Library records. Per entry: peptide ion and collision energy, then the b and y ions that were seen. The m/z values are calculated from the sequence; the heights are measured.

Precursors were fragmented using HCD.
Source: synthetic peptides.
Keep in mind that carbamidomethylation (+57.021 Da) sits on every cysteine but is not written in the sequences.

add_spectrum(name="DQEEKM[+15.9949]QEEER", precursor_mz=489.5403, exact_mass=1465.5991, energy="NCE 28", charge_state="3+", peak_list=[
    (175.119,130,"y1"),
    (244.093,490,"b2"),
    (304.162,210,"y2"),
    (373.135,40,"b3"),
    (433.204,310,"y3"),
    (483.221,450,"y7++"),
    (547.743,470,"y8++"),
    (562.247,250,"y4"),
    (612.264,999,"y9++"),
    (690.305,150,"y5"),
    (837.341,80,"y6")
])

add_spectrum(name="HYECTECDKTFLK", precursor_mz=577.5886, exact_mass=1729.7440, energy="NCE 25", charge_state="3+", peak_list=[
    (147.113,579,"y1"),
    (260.197,160,"y2"),
    (301.130,360,"b2"),
    (318.708,120,"y5++"),
    (407.265,50,"y3"),
    (430.172,50,"b3"),
    (456.236,340,"y7++"),
    (508.313,90,"y4"),
    (571.282,90,"y9++"),
    (590.203,130,"b4"),
    (636.408,70,"y5"),
    (651.297,140,"y10++"),
    (662.750,170,"b10++"),
    (691.250,110,"b5"),
    (715.818,579,"y11++"),
    (736.284,260,"b11++"),
    (751.435,180,"y6"),
    (792.827,380,"b12++"),
    (797.350,999,"y12++"),
    (820.293,290,"b6"),
    (911.466,260,"y7"),
    (1040.508,60,"y8"),
    (1095.351,110,"b8"),
    (1223.446,40,"b9")
])

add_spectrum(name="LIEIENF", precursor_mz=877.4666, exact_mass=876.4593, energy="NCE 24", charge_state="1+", peak_list=[
    (166.086,40,"y1"),
    (227.175,200,"b2"),
    (280.129,190,"y2"),
    (356.218,999,"b3"),
    (409.172,220,"y3"),
    (469.302,480,"b4"),
    (522.256,310,"y4"),
    (598.345,729,"b5"),
    (651.298,280,"y5"),
    (712.388,360,"b6")
])

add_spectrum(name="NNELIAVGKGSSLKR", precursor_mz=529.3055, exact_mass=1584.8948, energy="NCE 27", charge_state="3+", peak_list=[
    (175.119,60,"y1"),
    (229.093,360,"b2"),
    (324.195,30,"y6++"),
    (358.136,240,"b3"),
    (388.243,20,"y7++"),
    (416.754,210,"y8++"),
    (466.288,210,"y9++"),
    (471.220,80,"b4"),
    (501.806,959,"y10++"),
    (558.348,999,"y11++"),
    (584.304,20,"b5"),
    (590.362,20,"y5"),
    (614.890,829,"y12++"),
    (647.383,100,"y6"),
    (655.341,10,"b6"),
    (679.412,769,"y13++"),
    (736.433,180,"y14++"),
    (775.478,10,"y7"),
    (832.500,70,"y8"),
    (931.568,20,"y9"),
    (1002.605,20,"y10")
])

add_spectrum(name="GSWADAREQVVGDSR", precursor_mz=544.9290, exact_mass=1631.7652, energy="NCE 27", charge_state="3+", peak_list=[
    (145.061,40,"b2"),
    (175.119,10,"y1"),
    (262.151,290,"y2"),
    (267.138,20,"y5++"),
    (331.140,60,"b3"),
    (402.177,30,"b4"),
    (434.199,130,"y4"),
    (501.225,30,"b9++"),
    (523.273,30,"y9++"),
    (533.268,180,"y5"),
    (550.760,20,"b10++"),
    (558.791,370,"y10++"),
    (616.305,709,"y11++"),
    (632.336,50,"y6"),
    (651.823,999,"y12++"),
    (744.863,250,"y13++"),
    (1001.444,30,"b9"),
    (1100.512,30,"b10")
])

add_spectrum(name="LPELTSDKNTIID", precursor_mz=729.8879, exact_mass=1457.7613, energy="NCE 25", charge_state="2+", peak_list=[
    (134.045,30,"y1"),
    (211.144,170,"b2"),
    (247.129,869,"y2"),
    (340.187,430,"b3"),
    (360.213,40,"y3"),
    (453.271,240,"b4"),
    (499.761,40,"b9++"),
    (550.285,470,"b10++"),
    (554.318,180,"b5"),
    (575.304,50,"y5"),
    (606.827,999,"b11++"),
    (641.350,90,"b6"),
    (663.369,649,"b12++"),
    (673.346,619,"y12++"),
    (703.398,40,"y6"),
    (756.377,80,"b7"),
    (818.425,40,"y7"),
    (884.472,80,"b8"),
    (905.457,180,"y8"),
    (998.515,60,"b9"),
    (1006.505,290,"y9"),
    (1099.563,330,"b10"),
    (1119.589,130,"y10"),
    (1212.647,659,"b11"),
    (1248.632,140,"y11"),
    (1345.685,20,"y12")
])

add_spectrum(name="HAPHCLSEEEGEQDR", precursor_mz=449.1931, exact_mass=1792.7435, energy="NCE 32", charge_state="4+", peak_list=[
    (175.119,629,"y1"),
    (209.103,500,"b2"),
    (290.146,390,"y2"),
    (302.126,539,"b5++"),
    (358.668,260,"b6++"),
    (402.185,509,"b7++"),
    (418.204,999,"y3"),
    (443.215,210,"b4"),
    (466.706,410,"b8++"),
    (531.227,480,"b9++"),
    (547.247,270,"y4"),
    (603.246,70,"b5"),
    (604.269,829,"y5"),
    (716.330,200,"b6"),
    (733.311,130,"y6"),
    (932.404,60,"b8")
])

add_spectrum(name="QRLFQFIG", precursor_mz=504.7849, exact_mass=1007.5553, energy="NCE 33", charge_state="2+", peak_list=[
    (189.123,160,"y2"),
    (273.163,20,"b4++"),
    (285.167,30,"b2"),
    (336.192,10,"y3"),
    (337.193,210,"b5++"),
    (398.251,30,"b3"),
    (410.727,50,"b6++"),
    (545.319,180,"b4"),
    (673.378,759,"b5"),
    (820.446,999,"b6")
])

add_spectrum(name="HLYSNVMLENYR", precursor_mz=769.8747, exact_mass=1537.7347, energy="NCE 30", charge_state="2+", peak_list=[
    (175.119,70,"y1"),
    (251.150,999,"b2"),
    (338.182,20,"y2"),
    (414.214,120,"b3"),
    (452.225,60,"y3"),
    (501.246,20,"b4"),
    (581.268,60,"y4"),
    (615.289,20,"b5"),
    (694.352,100,"y5"),
    (714.357,80,"b6"),
    (825.392,190,"y6"),
    (845.397,20,"b7"),
    (924.461,100,"y7"),
    (958.482,30,"b8"),
    (1038.504,100,"y8"),
    (1125.536,340,"y9"),
    (1288.599,969,"y10"),
    (1401.683,190,"y11")
])